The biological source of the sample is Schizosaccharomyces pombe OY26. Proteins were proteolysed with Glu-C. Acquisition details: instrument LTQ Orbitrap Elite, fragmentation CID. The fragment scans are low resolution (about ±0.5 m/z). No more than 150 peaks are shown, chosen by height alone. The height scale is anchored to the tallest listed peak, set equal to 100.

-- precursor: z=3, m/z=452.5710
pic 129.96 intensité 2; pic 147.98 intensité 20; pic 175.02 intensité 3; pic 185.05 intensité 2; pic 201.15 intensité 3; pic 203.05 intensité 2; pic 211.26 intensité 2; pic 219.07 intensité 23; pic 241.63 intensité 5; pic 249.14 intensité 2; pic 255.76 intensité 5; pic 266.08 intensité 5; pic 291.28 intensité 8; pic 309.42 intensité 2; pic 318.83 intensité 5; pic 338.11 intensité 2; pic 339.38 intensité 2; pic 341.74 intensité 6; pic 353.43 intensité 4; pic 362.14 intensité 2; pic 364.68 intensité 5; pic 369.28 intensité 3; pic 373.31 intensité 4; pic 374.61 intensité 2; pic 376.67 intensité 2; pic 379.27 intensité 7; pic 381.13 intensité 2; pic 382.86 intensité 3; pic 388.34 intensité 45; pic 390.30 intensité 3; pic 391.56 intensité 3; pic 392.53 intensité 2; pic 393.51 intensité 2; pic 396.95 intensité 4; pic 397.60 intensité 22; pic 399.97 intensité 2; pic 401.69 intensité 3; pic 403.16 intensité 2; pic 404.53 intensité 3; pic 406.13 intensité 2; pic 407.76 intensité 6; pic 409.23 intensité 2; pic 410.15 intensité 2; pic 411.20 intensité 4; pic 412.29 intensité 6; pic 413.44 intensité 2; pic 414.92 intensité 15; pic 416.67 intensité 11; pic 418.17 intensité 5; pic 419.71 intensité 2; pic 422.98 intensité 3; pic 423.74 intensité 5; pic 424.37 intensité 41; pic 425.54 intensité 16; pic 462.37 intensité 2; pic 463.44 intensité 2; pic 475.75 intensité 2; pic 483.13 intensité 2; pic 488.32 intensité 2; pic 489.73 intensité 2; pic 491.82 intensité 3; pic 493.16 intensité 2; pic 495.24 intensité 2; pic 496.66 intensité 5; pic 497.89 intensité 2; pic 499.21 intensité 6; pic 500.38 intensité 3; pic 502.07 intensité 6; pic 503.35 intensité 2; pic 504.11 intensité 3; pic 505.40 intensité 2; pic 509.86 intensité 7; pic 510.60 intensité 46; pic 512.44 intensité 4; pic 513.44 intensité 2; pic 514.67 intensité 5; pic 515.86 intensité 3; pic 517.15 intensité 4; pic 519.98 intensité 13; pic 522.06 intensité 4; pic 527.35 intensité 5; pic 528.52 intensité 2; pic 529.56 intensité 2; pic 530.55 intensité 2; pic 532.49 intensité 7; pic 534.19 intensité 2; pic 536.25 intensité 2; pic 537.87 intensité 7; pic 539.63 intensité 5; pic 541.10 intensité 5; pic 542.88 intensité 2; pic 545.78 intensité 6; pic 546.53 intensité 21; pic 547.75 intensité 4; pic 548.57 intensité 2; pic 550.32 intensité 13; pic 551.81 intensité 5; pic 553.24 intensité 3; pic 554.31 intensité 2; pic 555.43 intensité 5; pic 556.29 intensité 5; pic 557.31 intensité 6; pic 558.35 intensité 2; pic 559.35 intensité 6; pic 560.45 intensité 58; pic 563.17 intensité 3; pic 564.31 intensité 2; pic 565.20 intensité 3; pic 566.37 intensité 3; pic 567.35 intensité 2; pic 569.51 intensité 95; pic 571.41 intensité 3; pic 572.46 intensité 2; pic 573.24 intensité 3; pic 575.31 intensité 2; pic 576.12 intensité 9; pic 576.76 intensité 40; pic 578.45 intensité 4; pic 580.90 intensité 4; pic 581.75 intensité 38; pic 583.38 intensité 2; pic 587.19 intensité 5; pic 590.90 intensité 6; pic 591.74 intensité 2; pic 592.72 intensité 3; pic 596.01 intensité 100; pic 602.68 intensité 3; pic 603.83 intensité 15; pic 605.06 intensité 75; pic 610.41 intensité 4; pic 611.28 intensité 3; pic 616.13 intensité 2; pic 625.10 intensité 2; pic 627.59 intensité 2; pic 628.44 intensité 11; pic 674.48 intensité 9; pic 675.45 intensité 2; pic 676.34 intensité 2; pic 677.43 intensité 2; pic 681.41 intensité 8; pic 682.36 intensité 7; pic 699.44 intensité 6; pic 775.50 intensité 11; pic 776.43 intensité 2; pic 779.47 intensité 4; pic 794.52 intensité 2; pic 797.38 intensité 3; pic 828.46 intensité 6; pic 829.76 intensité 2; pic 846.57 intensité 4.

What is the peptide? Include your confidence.
HQMIATDKLVAE
How sure: 0.99

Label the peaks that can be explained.
147.98 y1, 219.07 y2, 559.35 y5, 674.48 y6, 775.50 y7, 388.34 y7^2+, 846.57 y8, 291.28 b5^2+, 797.38 b7, 519.98 b9^2+, 569.51 b10^2+, 605.06 b11^2+, 414.92 y8-18^2+, 560.45 b10-18^2+, 596.01 b11-18^2+, 675.45 y6 isotope, 776.43 y7 isotope

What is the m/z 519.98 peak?
The ion b9^2+ accounts for m/z 519.98: the first 9 residues (HQMIATDKL), charge 2+.

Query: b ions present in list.
b5, b7, b9, b10 and b11.